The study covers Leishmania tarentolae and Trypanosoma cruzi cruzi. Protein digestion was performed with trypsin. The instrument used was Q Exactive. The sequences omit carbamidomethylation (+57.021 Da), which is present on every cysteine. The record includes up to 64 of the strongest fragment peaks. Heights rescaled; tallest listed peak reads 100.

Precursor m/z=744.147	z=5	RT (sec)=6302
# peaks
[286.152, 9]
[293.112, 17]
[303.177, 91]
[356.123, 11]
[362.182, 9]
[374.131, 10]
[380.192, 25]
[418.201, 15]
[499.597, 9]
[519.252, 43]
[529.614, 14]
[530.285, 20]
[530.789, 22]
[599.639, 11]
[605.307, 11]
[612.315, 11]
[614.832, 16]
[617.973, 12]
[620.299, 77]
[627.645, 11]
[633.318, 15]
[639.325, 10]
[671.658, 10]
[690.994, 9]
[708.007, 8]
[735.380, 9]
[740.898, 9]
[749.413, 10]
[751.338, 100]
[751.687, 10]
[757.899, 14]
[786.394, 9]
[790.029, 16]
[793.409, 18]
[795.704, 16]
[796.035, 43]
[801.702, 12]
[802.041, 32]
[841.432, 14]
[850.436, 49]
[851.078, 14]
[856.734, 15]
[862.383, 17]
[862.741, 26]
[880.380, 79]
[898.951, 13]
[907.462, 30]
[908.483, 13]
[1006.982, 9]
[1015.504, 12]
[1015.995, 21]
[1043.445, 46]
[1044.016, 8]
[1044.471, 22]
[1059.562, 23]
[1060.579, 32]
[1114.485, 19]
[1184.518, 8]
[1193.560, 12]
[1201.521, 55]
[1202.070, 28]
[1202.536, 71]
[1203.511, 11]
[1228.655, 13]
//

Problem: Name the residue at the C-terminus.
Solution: It is arginine (R).

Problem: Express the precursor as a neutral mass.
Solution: Neutral mass = 5 × (m/z − 1.00728) = 3715.699 Da.

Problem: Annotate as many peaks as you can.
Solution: y(2) 303.177; y(3) 418.201; y(4) 519.252; y(5) 620.299; y(6) 751.338; y(7) 880.380; y(8) 1043.445; y(9) 1114.485; y(10) 1201.521; b(3) 380.192; b(13)^2 757.899; b(14)^2 793.409; b(15)^2 850.436; b(16)^2 907.462; b(16)^3 605.307; b(18)^2 1015.504; b(19)^2 1044.016; b(22)^2 1202.070; b(22)^3 801.702; y(2)-NH3 286.152; y(7)-H2O 862.383; b(3)-H2O 362.182; b(15)-H2O^2 841.432; b(16)-NH3^2 898.951; b(18)-NH3^2 1006.982; b(22)-NH3^2 1193.560; internal YE 293.112; internal DGSN 374.131; b(22)^3 13C 802.041

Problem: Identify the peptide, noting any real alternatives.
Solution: ELHQLLGRPHGFEANNTDGSNDISAYEMTTDQR 99%

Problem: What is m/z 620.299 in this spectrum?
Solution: The ion at m/z 620.299 is y(5), corresponding to the last 5 residues (TTDQR), charge 1+.

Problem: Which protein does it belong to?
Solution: Uncharacterized protein (ECC02_003325, A0A7J6YAK2, Trypanosoma cruzi), residues 163 to 195 (not unique: other genes encoding it, 3).

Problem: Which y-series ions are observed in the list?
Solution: y2, y3, y4, y5, y6, y7, y8, y9 and y10.